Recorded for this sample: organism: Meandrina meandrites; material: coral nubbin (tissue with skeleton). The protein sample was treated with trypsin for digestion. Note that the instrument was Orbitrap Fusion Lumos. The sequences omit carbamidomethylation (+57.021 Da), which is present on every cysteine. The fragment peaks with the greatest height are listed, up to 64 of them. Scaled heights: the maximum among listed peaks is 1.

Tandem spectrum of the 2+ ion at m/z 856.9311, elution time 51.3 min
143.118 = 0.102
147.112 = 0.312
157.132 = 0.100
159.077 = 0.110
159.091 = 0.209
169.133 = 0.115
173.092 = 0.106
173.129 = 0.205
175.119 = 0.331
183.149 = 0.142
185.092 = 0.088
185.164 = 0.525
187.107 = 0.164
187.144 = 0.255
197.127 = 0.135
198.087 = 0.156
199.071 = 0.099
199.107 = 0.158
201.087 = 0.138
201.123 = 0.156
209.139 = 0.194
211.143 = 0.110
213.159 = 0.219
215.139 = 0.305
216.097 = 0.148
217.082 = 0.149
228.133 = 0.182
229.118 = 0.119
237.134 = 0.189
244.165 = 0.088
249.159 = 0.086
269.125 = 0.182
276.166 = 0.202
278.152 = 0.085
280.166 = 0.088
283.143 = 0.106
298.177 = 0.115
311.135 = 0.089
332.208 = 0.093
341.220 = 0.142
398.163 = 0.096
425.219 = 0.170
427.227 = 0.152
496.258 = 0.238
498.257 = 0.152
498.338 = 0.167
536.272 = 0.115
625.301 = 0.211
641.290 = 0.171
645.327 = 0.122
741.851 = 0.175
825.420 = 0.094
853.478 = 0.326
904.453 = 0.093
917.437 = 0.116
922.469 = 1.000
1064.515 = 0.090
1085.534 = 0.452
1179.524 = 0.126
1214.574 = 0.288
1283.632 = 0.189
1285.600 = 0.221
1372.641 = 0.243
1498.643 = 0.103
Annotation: y1 +K (147.112) | y2 +M (278.152) | y3 +F (425.219) | y4 +A (496.258) | y5 +E (625.301) | y7 +TV (825.420) | y8 +P (922.469) | y9 +Y (1085.534) | y10 +E (1214.574) | y11 +A (1285.600) | y12 +S (1372.641) | b2 +LV (213.159) | b3 +Q (341.220) | y8-H2O (904.453) | y13-H2O++ (741.851) | a2 (185.164) | int(PTV-H2O) (280.166) | int(PTV) (298.177) | int(PTVEA) (498.257) | int(PTVEAF) (645.327)
Peptide candidates:
  LVQSAEYPTVEAFMK [almost certain, 99%]
Formula: C78H121N17O24S
Calculated monoisotopic mass: 1711.8491 Da
Mass error: -0.9 ppm
Intensity explained: 43%
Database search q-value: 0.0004